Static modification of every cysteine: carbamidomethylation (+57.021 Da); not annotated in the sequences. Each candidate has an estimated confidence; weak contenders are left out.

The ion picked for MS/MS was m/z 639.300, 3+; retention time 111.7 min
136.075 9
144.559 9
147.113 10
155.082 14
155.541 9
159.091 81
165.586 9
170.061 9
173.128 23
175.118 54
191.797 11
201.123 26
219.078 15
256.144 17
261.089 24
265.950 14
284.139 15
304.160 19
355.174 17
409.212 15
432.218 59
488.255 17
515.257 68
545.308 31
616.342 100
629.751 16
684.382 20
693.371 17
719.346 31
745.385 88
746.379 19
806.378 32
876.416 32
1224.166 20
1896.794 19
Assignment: GPAPAWLSMEMEALQER (probable)
Elemental formula: C83H130N22O26S2 | Monoisotopic mass: 1914.8968 Da | Organism: Homo sapiens | Observed mass: 1914.878 Da | Order not shown by the fragments: G1-P2, A3-L7, S8-E10
Labelled peaks: 175.118 [y1+], 304.160 [y2+], 432.218 [y3+], 545.308 [y4+], 616.342 [y5+], 745.385 [y6+], 876.416 [y7+], 155.082 [b2+], 693.371 [b7+], 173.128 [LS-CO internal], 201.123 [LS internal], 219.078 [SM internal], 261.089 [ME internal], 355.174 [PAW internal], 159.091 [W immonium]

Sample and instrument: Sample from Homo sapiens. Sample details: material: cultured cells; fraction: HILIC fraction 11. Digestion of the proteins employed trypsin. How were the ions fragmented? By HCD.